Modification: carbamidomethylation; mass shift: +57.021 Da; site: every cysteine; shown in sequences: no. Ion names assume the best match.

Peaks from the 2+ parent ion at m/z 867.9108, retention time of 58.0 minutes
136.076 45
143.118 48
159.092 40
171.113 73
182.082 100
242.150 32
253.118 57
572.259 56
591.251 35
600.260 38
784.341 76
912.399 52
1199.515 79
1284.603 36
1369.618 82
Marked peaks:
m/z 182.082: y_1 +Y
m/z 253.118: y_2 +A
m/z 572.259: b_4
m/z 784.341: b_6 +PD
m/z 912.399: b_7 +Q
m/z 1199.515: b_10 +TEG
m/z 600.260: b_10++
m/z 1369.618: b_12 +LG
m/z 591.251: b_10-H2O++
m/z 143.118: GL-CO internal
m/z 171.113: GL internal
m/z 242.150: GLA internal
m/z 136.076: imm(Y)
m/z 159.092: imm(W)
Matches:
  NWRDPDQTEGLGLAY [0.99]
Modified residues: none
Chemical formula: C76H111N21O26
Theoretical neutral mass: 1733.8009 Da
Precursor error: +3.5 ppm
Explained intensity: 96%
Observed mass: 1733.807 Da
Cleavage: one end was not made by the enzyme

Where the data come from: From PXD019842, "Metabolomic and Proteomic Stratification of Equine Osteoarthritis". Organism(s): Equus caballus. Digestion was done with trypsin. Analysis was carried out on Q Exactive.